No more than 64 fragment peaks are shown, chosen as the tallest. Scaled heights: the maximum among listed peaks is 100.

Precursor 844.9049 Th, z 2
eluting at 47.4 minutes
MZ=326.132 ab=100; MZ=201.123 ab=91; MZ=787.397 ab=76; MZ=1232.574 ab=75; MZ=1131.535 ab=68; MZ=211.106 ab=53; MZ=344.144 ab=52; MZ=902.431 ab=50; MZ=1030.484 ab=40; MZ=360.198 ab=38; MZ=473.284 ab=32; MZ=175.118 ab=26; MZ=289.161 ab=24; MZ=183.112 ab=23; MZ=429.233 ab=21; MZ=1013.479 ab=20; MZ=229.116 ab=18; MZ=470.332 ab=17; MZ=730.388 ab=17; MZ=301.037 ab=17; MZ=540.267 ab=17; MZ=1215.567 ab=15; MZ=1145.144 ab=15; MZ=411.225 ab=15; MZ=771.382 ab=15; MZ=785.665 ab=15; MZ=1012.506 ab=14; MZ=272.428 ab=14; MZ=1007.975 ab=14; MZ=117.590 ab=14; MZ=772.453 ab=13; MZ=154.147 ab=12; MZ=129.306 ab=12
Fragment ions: 175.118 is y1 | 289.161 is y2 | 360.198 is y3 | 473.284 is y4 | 730.388 is y6 | 902.431 is y8 | 1030.484 is y9 | 1131.535 is y10 | 1232.574 is y11 | 229.116 is b2 | 344.144 is b3 | 787.397 is b7 | 1013.479 is y9-NH3 | 1215.567 is y11-NH3 | 771.382 is y14-H2O++ | 211.106 is b2-H2O | 326.132 is b3-H2O | 540.267 is b5-H2O | 201.123 is a2 | 429.233 is VDIT internal
Best candidate: EVDITTQDGQELANR
ID confidence: almost certain
Precursor mass error: -3.6 ppm
Explained intensity: 81%
Cleavages seen: 11 of 14
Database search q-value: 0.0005
Organism: Nitrospira moscoviensis
Neutral mass: 1687.795 Da
Stretches of unproven order: E1-V2, D8-G9, Q10-E11

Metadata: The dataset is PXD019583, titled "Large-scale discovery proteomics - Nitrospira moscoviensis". The sample comes from Nitrospira moscoviensis. Sample conditions: run type: fraction series; strain: M-1; genome: NZ_CP011801.1; material: cells; medium: NOB mineral salts medium with nitrite; setting: membrane bioreactor, steady state; extract: soluble protein fraction, high pH reversed-phase fractionated; fraction: high pH fraction 1. Protein cleavage by trypsin. Instrument | Q Exactive.